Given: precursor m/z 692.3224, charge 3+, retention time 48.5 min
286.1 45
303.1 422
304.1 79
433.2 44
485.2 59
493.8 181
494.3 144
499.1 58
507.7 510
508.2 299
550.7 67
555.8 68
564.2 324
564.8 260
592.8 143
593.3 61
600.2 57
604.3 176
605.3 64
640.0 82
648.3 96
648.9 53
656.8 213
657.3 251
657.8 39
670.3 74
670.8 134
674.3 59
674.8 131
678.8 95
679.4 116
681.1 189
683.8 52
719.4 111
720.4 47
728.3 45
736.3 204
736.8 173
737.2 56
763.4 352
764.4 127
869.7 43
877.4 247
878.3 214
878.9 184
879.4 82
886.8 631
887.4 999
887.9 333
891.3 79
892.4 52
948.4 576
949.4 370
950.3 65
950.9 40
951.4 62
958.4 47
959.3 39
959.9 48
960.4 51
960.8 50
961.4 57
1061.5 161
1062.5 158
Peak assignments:
- 303.1: y2 +QR
- 604.3: y4 +WD
- 719.4: y5 +D
- 891.3: y7 +GD
- 948.4: y8 +G
- 1061.5: y9 +L
- 656.8: y11^2 +NH
- 763.4: b5
- 877.4: b6 +N
- 507.7: b7^2 +H
- 564.2: b8^2 +L
- 592.8: b9^2 +G
- 678.8: b11^2 +GD
- 736.3: b12^2 +D
- 887.4: b14^2 +WD
- 950.9: b15^2 +Q
- 605.3: y4 M+1
- 720.4: y5 M+1
- 764.4: b5 M+1
- 892.4: y7 M+1
- 949.4: y8 M+1
Best hit: [+304.2071]-ATNGDNHLGGDDWDQR
ID confidence: 99%
Modifications: a TMTpro tag on the N-terminus
Formula: C79[13C]7H128N26[15N]2O32
Theoretical neutral mass: 2073.9425 Da
Precursor error: +1.4 ppm
Matched intensity: 51%
Bonds covered: 9 of 15
Protein: Chaperone protein DnaK (dnaK, A0ABY3WCL9)
Taxon: Streptomyces formicae
Observed mass: 2073.945 Da
Order taken from the database: A1-D5, G10-D11, W13-D14

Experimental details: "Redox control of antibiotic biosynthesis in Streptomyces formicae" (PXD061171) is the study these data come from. The sample is from Streptomyces formicae. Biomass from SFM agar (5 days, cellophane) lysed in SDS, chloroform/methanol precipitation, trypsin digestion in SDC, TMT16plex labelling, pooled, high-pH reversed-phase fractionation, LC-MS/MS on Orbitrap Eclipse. Recorded for this sample: material: whole-cell biomass; medium: SFM agar; time: 5 days growth. Enzymatic digestion was performed using trypsin. Instrument: Orbitrap Eclipse (fragmentation by CID). Fragment tolerance: 0.5 m/z.